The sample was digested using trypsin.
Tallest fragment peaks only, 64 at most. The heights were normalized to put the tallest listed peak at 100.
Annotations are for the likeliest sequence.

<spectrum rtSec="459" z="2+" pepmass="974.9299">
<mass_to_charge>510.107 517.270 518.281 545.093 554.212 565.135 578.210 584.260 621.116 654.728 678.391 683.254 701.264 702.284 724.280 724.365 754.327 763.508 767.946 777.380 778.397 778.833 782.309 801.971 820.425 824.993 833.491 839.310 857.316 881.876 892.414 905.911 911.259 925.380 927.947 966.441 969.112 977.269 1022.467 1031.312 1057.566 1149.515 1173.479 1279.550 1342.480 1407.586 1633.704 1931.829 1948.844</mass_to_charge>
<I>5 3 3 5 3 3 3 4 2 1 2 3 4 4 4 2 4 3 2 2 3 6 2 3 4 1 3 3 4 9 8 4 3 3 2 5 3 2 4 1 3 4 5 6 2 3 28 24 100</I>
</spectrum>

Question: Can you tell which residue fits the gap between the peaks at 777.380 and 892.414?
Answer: They sit 115.034 apart, and that matches aspartate (D) (residue mass 115.027).

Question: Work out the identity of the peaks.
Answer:
517.270,y4
777.380,y6 +PY
892.414,y7 +D
1149.515,y9 +QE
1407.586,y11 +EE
1633.704,y13 +PE
881.876,y14^2+ +E
925.380,y15^2+ +S
782.309,b7-H2O
1948.844,p

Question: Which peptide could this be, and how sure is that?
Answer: VSEPEEEQEDPYLNDR 0.99

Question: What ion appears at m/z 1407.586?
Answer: It is y11 at m/z 1407.586: the last 11 residues (EEQEDPYLNDR), charge 1+.

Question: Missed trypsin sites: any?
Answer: No.